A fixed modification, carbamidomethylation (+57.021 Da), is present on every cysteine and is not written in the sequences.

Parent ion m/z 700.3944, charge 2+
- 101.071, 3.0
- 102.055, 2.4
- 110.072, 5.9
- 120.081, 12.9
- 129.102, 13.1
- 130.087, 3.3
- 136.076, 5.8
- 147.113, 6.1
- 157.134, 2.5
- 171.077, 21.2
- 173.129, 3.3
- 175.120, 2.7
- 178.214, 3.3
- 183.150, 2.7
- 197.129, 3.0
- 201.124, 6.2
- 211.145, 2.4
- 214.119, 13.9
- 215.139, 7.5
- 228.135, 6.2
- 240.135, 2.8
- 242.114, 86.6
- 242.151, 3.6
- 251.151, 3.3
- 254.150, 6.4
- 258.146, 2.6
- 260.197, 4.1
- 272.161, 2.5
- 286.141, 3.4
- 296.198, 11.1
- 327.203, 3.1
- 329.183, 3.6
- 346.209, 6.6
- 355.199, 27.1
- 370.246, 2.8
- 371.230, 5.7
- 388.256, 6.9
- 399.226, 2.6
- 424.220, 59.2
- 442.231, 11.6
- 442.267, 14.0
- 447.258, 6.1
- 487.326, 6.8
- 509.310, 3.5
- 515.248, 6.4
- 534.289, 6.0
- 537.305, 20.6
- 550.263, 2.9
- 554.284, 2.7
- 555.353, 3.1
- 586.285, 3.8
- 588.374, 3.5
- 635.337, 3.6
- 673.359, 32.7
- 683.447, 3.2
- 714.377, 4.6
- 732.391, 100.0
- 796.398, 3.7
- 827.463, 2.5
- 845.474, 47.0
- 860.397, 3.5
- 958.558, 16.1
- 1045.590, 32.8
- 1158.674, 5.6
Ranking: no peptide assigned

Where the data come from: The sample was taken from Borreliella burgdorferi. The sample: run type: fraction series; strain: B31-5A4; extract: total proteome, high pH reversed-phase fractionation; fraction: fraction 12.